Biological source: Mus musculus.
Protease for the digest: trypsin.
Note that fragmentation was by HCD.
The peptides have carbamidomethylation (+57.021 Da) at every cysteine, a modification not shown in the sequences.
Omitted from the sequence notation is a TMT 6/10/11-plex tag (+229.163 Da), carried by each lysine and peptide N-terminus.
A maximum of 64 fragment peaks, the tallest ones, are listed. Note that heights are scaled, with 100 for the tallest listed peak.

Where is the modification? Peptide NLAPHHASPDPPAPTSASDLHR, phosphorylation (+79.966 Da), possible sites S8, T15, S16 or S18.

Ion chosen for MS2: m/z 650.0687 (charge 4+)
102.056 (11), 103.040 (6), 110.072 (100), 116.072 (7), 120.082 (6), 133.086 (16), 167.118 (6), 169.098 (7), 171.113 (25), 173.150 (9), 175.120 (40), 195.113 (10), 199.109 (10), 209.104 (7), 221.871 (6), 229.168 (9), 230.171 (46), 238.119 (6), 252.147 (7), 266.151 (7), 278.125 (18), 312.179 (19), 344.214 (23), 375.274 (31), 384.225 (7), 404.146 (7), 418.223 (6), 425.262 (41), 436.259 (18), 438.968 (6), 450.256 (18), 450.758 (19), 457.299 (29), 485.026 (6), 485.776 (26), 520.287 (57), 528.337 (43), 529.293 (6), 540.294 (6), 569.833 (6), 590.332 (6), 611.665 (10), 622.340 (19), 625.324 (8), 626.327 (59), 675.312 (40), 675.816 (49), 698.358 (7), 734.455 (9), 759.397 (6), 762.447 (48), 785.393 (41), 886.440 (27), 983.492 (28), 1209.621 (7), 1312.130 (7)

Take b10²⁺ at 675.312, y8 at 886.440 and y9 at 983.492: this evidence fits S8 and not T15. b10²⁺ at 675.312, y7 at 785.393 and y9 at 983.492: consistent with S8, not with S16. b10²⁺ at 675.312, y7 at 785.393 and y9 at 983.492: consistent with S8, not with S18. The site of modification is S8; the peptide is NLAPHHAS[+79.9663]PDPPAPTSASDLHR.

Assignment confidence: high
Fragment assignments:
mz,ion
175.120,y1
312.179,y2
425.262,y3
540.294,y4
698.358,y6
785.393,y7
886.440,y8
983.492,y9
344.214,b1
457.299,b2
528.337,b3
762.447,b5
450.256,b6²⁺
485.776,b7²⁺
675.312,b10²⁺
520.287,b8-H3PO4²⁺
626.327,b10-H3PO4²⁺
734.455,a5
167.118,internal-PP-CO
169.098,internal-AP
171.113,internal-PT-CO
195.113,internal-PP
199.109,internal-PT
209.104,internal-HA
266.151,internal-PPA
110.072,imm H
230.171,tag ion
450.758,b6²⁺ M+1
675.816,b10²⁺ M+1